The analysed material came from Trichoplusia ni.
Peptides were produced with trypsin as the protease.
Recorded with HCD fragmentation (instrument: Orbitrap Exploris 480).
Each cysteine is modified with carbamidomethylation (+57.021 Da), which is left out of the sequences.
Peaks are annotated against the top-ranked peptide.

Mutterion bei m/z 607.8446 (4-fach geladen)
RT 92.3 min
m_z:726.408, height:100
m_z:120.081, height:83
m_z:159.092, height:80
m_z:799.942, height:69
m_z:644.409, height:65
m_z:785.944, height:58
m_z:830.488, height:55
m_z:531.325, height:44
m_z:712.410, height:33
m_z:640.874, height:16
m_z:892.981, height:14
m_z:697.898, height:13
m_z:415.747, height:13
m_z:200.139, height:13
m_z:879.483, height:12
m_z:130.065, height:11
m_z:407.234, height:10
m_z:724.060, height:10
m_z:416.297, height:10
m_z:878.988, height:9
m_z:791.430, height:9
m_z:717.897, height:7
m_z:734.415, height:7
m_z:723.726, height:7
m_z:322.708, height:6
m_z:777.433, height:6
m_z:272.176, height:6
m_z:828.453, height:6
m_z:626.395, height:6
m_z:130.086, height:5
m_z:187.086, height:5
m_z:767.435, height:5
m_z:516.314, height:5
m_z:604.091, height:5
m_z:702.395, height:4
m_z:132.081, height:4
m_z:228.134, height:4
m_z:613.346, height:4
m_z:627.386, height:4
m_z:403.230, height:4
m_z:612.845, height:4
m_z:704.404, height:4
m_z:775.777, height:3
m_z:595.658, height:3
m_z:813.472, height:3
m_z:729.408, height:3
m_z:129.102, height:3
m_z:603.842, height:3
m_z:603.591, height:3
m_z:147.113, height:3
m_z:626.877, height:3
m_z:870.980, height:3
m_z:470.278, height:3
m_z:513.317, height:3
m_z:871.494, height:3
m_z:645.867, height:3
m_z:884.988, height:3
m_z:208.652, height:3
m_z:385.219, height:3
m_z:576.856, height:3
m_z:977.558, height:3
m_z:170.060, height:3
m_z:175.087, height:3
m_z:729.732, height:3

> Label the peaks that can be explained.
[(120.08, "F immonium"), (129.10, "y1-H2O"), (130.09, "y1-NH3"), (147.11, "y1"), (159.09, "W immonium"), (200.14, "a2"), (208.65, "y3++"), (228.13, "b2"), (322.71, "y5++"), (385.22, "internal IDR"), (407.23, "y6-NH3++"), (415.75, "y6++"), (416.30, "y3"), (470.28, "b8++"), (513.32, "y4-H2O"), (531.33, "y4"), (595.66, "b15+++"), (603.59, "parent-NH3++++"), (603.84, "parent-NH3++++ isotope"), (604.09, "parent-NH3++++ 2nd isotope"), (626.40, "y5-H2O"), (627.39, "y5-NH3"), (640.87, "b11++"), (644.41, "y5"), (697.90, "b12++"), (717.90, "b13-NH3++"), (723.73, "b18+++"), (724.06, "b18+++ isotope"), (726.41, "b13++"), (734.42, "y18+++"), (791.43, "b14-NH3++"), (799.94, "b14++"), (830.49, "y6"), (892.98, "b15++"), (977.56, "y7")]

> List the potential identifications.
NLLQRTGRIVENGFWIDRIK
ID confidence: high
Could also be: none close

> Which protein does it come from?
Venom dipeptidyl peptidase 4 (LOC113501552, A0A7E5WD01), residues 632 to 651.